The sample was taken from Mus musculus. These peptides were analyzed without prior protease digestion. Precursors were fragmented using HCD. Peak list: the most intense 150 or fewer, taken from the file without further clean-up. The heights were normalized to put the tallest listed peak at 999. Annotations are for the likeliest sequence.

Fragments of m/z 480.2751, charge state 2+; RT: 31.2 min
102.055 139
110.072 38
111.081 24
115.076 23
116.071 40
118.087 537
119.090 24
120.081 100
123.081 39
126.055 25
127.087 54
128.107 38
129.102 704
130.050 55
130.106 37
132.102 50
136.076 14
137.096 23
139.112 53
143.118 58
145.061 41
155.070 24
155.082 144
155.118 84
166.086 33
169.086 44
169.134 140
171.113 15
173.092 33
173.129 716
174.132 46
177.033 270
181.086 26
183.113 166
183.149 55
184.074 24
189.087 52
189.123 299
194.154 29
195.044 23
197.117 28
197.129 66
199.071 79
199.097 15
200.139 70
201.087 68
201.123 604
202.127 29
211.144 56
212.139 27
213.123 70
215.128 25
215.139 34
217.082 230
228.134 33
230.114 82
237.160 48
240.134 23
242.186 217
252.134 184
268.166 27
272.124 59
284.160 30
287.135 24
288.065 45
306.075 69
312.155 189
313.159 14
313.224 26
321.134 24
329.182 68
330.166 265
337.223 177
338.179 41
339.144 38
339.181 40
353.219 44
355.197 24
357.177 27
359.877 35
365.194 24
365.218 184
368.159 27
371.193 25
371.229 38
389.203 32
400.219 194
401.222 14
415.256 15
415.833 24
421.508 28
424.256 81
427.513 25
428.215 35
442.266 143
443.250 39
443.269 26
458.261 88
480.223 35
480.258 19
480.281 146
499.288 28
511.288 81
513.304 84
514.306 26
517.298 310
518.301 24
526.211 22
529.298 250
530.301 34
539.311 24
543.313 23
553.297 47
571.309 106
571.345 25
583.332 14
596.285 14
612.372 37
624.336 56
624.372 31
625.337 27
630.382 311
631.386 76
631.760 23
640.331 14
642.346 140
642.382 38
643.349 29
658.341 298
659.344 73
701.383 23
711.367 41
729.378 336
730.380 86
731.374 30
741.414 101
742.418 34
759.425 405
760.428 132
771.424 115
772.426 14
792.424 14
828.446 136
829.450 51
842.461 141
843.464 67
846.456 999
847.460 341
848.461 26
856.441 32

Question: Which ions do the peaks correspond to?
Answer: 102.055 imm(E) | 118.087 y1 | 119.090 y1 isotope | 171.113 y2-18 | 173.092 internal-AE-28 | 173.129 a2 | 174.132 a2 isotope | 183.113 b2-18 | 189.087 internal-SE-28 | 189.123 y2 | 199.071 internal-SE-18 | 200.139 internal-KA | 201.087 internal-AE | 201.123 b2 | 202.127 b2 isotope | 217.082 internal-SE | 242.186 internal-LK | 272.124 internal-AEA | 312.155 b3-18 | 313.159 b3-18 isotope | 313.224 internal-LKA | 329.182 internal-KAE | 330.166 b3 | 353.219 internal-ELK-18 | 371.193 y4-18 | 371.229 internal-ELK | 389.203 y4 | 400.219 internal-KAEA | 401.222 internal-KAEA isotope | 415.256 a4 | 442.266 internal-ELKA | 443.250 b4 | 443.269 internal-ELKA isotope | 458.261 internal-SELK | 499.288 y5-18 | 517.298 y5 | 518.301 y5 isotope | 571.345 b5 | 612.372 y6-18 | 624.372 b6-18 | 630.382 y6 | 631.386 y6 isotope | 642.382 b6 | 741.414 y7-18 | 742.418 y7-18 isotope | 759.425 y7 | 760.428 y7 isotope | 771.424 b7 | 772.426 b7 isotope | 828.446 y8-18 | 829.450 y8-18 isotope | 842.461 b8 | 843.464 b8 isotope | 846.456 y8 | 847.460 y8 isotope | 848.461 y8 2nd isotope

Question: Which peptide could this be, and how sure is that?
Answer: {"ISELKAEAV": "secure"}

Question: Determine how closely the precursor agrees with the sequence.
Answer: From the calculated m/z, 480.2740, an error of +2.2 ppm follows.

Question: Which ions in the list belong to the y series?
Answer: y1, y2, y4, y5, y6, y7 and y8.